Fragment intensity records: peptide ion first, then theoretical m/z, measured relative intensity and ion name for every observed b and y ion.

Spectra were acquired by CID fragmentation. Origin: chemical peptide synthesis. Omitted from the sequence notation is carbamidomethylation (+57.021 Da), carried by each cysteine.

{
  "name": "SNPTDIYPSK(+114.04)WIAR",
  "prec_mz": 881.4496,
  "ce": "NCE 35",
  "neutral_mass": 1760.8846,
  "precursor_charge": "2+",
  "mz_values": [359.24, 400.18, 486.27, 515.21, 545.32, 567.81, 624.35, 628.29, 681.86, 758.88, 780.91, 787.46, 791.36, 837.93, 874.49, 971.54, 1134.61, 1217.58, 1247.69, 1362.72, 1463.76, 1516.74, 1560.82, 1587.78],
  "intensity_values": [20, 20, 20, 50, 100, 20, 10, 120, 30, 10, 559, 20, 210, 20, 30, 999, 619, 20, 110, 60, 20, 10, 10, 10],
  "label": ["y3", "b4", "y7 2+", "b5", "y4", "y8 2+", "y9 2+", "b6", "y10 2+", "b12 2+", "y12 2+", "y5", "b7", "y13 2+", "y6", "y7", "y8", "b10", "y9", "y10", "y11", "b12", "y12", "b13"]
}

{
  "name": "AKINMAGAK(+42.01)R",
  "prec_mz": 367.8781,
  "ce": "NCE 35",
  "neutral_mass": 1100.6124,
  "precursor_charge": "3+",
  "mz_values": [175.12, 200.14, 208.63, 237.15, 272.66, 279.66, 315.18, 338.18, 343.69, 345.22, 379.20, 416.26, 427.27, 451.75, 464.26, 473.28, 515.79, 544.32, 558.31, 629.34],
  "intensity_values": [20, 20, 20, 160, 70, 60, 679, 20, 30, 70, 20, 50, 10, 40, 20, 999, 20, 70, 140, 60],
  "label": ["y1", "b2", "y3 2+", "y4 2+", "y5 2+", "b5 2+", "b6 2+", "y6 2+", "b7 2+", "y2", "b8 2+", "y3", "b4", "y8 2+", "b9 2+", "y4", "y9 2+", "y5", "b5", "b6"]
}

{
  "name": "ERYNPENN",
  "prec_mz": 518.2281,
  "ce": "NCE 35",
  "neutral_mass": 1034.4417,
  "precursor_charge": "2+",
  "mz_values": [247.10, 286.15, 395.18, 452.20, 453.71, 473.20, 563.26, 750.31, 789.35, 903.40],
  "intensity_values": [158, 105, 79, 500, 210, 999, 762, 26, 368, 210],
  "label": ["y2", "b2", "b6 2+", "b7 2+", "y7 2+", "y4", "b4", "y6", "b6", "b7"]
}

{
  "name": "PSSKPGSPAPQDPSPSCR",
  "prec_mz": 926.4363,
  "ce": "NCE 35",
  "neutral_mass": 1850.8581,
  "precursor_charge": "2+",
  "mz_values": [400.22, 519.23, 554.29, 623.81, 641.33, 703.32, 726.83, 738.38, 790.88, 809.42, 818.35, 834.39, 839.38, 877.91, 1034.53, 1043.46, 1149.55, 1211.55, 1298.58, 1355.60, 1452.65],
  "intensity_values": [30, 20, 20, 10, 40, 999, 20, 10, 10, 50, 30, 20, 20, 30, 20, 80, 829, 120, 20, 20, 240],
  "label": ["b4", "y4", "b6", "b13 2+", "b7", "y6", "y14 2+", "b8", "y15 2+", "b9", "y7", "y16 2+", "b17 2+", "y17 2+", "b11", "y9", "b12", "y11", "y12", "y13", "y14"]
}

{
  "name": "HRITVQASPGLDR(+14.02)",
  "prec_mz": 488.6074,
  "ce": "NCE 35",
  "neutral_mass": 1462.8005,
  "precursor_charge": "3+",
  "mz_values": [189.13, 286.16, 294.17, 304.16, 329.68, 368.22, 403.74, 417.25, 429.23, 447.25, 474.27, 508.30, 524.29, 571.32, 580.83, 607.37, 638.34, 658.35, 663.88, 729.39, 735.43, 806.46, 857.45, 893.50],
  "intensity_values": [40, 410, 20, 50, 90, 420, 519, 30, 50, 999, 150, 20, 20, 869, 10, 100, 150, 170, 20, 160, 50, 70, 20, 80],
  "label": ["y1", "y5 2+", "b2", "y2", "y6 2+", "b6 2+", "b7 2+", "y3", "y8 2+", "b8 2+", "y4", "b4", "b10 2+", "y5", "b11 2+", "b5", "b12 2+", "y6", "y12 2+", "y7", "b6", "b7", "y8", "b8"]
}